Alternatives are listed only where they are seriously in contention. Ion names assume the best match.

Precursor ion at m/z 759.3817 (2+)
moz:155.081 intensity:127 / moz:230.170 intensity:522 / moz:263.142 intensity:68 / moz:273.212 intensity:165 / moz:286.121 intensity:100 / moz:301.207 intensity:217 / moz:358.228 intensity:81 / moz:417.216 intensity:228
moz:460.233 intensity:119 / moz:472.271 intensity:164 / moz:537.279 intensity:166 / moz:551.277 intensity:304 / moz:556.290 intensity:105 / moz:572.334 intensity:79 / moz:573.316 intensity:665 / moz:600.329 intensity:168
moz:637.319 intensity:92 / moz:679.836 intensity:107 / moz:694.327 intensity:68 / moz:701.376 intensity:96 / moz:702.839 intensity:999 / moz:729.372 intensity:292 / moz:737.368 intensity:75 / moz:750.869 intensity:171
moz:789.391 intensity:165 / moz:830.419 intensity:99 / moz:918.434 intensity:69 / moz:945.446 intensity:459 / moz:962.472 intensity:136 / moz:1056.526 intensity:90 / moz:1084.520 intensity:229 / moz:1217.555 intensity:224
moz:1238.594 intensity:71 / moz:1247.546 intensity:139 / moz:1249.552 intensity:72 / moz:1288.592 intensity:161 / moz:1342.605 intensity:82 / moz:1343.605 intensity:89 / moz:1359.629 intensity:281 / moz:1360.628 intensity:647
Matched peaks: 573.316 y5 | 230.170 tag ion | 945.446 b7 | 551.277 b8²⁺ | 729.372 b5 | 1084.520 b8-NH3 | 417.216 y4 | 1217.555 y11 | 301.207 b1 | 750.869 precursor-NH3²⁺ | 600.329 b4 | 273.212 a1 | 789.391 y7 | 472.271 b3 | 155.081 internal-PG | 556.290 y5-NH3 | 286.121 internal-PGM | 830.419 b6 | 701.376 a5 | 358.228 b2 | 572.334 a4 | 1238.594 b10-NH3 | 918.434 y8 | 263.142 y2
Best match: (+229.16)-AGNQETDRPGML, probability 99%
PTMs: a TMT 6/10/11-plex tag on the N-terminus
Precursor error: -1.2 ppm
Intensity explained: 59%
Bond coverage: 9 of 11
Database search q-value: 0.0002
Organism: Drosophila melanogaster
Precursor neutral mass: 1516.749 Da
Residues whose order the peaks leave open: P9-G10, M11-L12

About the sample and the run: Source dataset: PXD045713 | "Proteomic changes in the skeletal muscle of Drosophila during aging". Source organism: Drosophila melanogaster. Sample conditions: run type: fraction series; strain: w1118; material: thorax (skeletal muscle), male; mixed conditions: age 1 week and 8 weeks; fraction: 2. Enzymatic digestion was performed using trypsin. Setup: Orbitrap Fusion, HCD.